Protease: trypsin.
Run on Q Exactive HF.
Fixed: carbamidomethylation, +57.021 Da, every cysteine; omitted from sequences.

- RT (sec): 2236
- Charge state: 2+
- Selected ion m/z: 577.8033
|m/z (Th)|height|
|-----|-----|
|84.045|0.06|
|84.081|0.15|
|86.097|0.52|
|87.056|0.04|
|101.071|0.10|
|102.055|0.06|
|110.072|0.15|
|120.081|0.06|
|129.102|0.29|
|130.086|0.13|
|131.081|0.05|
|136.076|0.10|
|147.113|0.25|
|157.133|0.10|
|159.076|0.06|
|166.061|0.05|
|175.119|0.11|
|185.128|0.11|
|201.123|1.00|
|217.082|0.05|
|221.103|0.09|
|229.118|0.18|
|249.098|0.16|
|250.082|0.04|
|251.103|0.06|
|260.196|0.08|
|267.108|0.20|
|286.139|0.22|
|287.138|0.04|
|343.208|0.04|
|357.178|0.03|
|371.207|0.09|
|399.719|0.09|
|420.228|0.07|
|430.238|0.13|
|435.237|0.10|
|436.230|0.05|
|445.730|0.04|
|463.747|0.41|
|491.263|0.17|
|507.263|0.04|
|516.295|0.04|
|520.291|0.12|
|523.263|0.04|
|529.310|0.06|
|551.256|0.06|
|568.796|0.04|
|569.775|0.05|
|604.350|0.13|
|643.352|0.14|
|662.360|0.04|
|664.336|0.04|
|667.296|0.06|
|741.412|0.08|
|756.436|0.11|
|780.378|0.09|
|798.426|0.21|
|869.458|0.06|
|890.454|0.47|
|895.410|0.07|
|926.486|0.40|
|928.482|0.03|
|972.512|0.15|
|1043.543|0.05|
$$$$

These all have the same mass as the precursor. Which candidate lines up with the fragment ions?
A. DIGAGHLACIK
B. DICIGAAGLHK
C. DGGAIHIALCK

Candidate A, DIGAGHLACIK. Ion types: b and y; matched: 20 for A, 5 for B and 9 for C.

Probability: 99%
Peak assignments: 201.123 = a2+, 86.097 = L/I immonium, 463.747 = y9++, 926.486 = y9+, 129.102 = y1-H2O+, 147.113 = y1+, 286.139 = b3+, 798.426 = y7+, 229.118 = b2+, 491.263 = y4+, 110.072 = H immonium, 84.081 = K-NH3 immonium, 604.350 = y5+, 130.086 = y1-NH3+, 520.291 = y10++, 185.128 = internal LA, 435.237 = y8++, 157.133 = internal LA-CO, 399.719 = y7++, 371.207 = y6++, 741.412 = y6+, 260.196 = y2+, 420.228 = y3+, 895.410 = b9+, 869.458 = y8+, 551.256 = b6+, 568.796 = p-H2O++, 664.336 = b7+, 523.263 = a6+, 357.178 = b4+